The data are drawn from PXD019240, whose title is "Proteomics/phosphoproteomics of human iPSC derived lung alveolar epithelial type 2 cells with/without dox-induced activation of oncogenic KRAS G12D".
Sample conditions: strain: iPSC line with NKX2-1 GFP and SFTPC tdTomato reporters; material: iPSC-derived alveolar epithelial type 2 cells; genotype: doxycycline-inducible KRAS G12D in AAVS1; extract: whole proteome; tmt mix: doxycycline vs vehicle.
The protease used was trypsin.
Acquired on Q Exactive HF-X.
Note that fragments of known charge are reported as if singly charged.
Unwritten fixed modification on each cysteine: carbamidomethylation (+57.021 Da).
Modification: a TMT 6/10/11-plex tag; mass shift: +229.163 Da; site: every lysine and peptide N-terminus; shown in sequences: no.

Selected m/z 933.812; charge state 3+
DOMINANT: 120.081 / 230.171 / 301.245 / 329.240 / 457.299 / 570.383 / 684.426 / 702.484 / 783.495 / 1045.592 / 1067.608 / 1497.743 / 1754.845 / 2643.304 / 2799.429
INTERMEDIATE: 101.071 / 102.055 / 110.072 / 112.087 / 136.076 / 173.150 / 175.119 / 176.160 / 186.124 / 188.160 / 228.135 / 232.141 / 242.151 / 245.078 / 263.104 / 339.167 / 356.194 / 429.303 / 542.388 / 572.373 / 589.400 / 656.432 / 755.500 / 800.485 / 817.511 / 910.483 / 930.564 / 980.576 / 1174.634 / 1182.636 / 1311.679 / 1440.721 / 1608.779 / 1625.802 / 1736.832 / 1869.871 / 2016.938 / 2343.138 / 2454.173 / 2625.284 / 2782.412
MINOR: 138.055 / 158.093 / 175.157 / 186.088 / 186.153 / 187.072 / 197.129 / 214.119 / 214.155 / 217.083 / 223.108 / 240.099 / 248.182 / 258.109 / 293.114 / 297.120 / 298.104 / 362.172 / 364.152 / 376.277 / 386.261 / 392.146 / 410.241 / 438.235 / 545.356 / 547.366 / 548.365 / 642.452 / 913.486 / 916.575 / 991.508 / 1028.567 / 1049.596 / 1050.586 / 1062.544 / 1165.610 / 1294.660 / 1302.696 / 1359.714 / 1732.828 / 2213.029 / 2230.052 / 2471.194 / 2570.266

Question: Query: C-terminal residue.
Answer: Arginine (R)

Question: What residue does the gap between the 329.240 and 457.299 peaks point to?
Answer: gap=128.059; residue=glutamine (Q); residue mass=128.059

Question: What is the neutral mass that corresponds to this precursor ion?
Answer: (m/z − 1.00728) × 3 = 2798.414 Da.

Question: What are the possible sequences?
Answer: VQLNVFDEQGEEDSYDLKGR
Certainty: 99%
Runners-up: none

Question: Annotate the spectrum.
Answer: y1+ at 175.119 | y2+ at 232.141 | y3+ at 589.400 | y4+ at 702.484 | y5+ at 817.511 | y6+ at 980.576 | y7+ at 1067.608 | y8+ at 1182.636 | y9+ at 1311.679 | y10+ at 1440.721 | y11+ at 1497.743 | y12+ at 1625.802 | y13+ at 1754.845 | y14+ at 1869.871 | y15+ at 2016.938 | y17+ at 2230.052 | y18+ at 2343.138 | y19+ at 2471.194 | b1+ at 329.240 | b2+ at 457.299 | b3+ at 570.383 | b4+ at 684.426 | b5+ at 783.495 | b6+ at 930.564 | b7+ at 1045.592 | b8+ at 1174.634 | b9+ at 1302.696 | b10+ at 1359.714 | b13+ at 1732.828 | y1-NH3+ at 158.093 | y3-NH3+ at 572.373 | y5-NH3+ at 800.485 | y7-H2O+ at 1049.596 | y7-NH3+ at 1050.586 | y8-NH3+ at 1165.610 | y9-NH3+ at 1294.660 | y12-NH3+ at 1608.779 | y13-H2O+ at 1736.832 | y17-NH3+ at 2213.029 | y19-NH3+ at 2454.173 | b7-NH3+ at 1028.567 | a1+ at 301.245 | a2+ at 429.303 | a3+ at 542.388 | a4+ at 656.432 | a5+ at 755.500 | precursor+ at 2799.429 | internal QG at 186.088 | internal NV-CO at 186.124 | internal GE at 187.072 | internal NV at 214.119 | internal QL-CO at 214.155 | internal DE-CO at 217.083 | internal LN at 228.135 | internal EQ-H2O at 240.099 | internal QL at 242.151 | internal DE at 245.078 | internal EQ at 258.109 | internal FD at 263.104 | internal QLN at 356.194 | internal VFD at 362.172 | internal FDE at 392.146 | Imm-Q at 101.071 | Imm-E at 102.055 | Imm-R-NH3 at 112.087 | Imm-F at 120.081 | Imm-Y at 136.076 | whole tag at 230.171

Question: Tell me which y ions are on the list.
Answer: y1, y2, y3, y4, y5, y6, y7, y8, y9, y10, y11, y12, y13, y14, y15, y17, y18 and y19.

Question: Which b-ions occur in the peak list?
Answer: b1, b2, b3, b4, b5, b6, b7, b8, b9, b10 and b13.

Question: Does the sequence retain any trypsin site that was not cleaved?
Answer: The peptide has 1, after K18.

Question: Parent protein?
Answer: Protein diaphanous homolog 1 (DIAPH1, O60610), residues 360 to 379.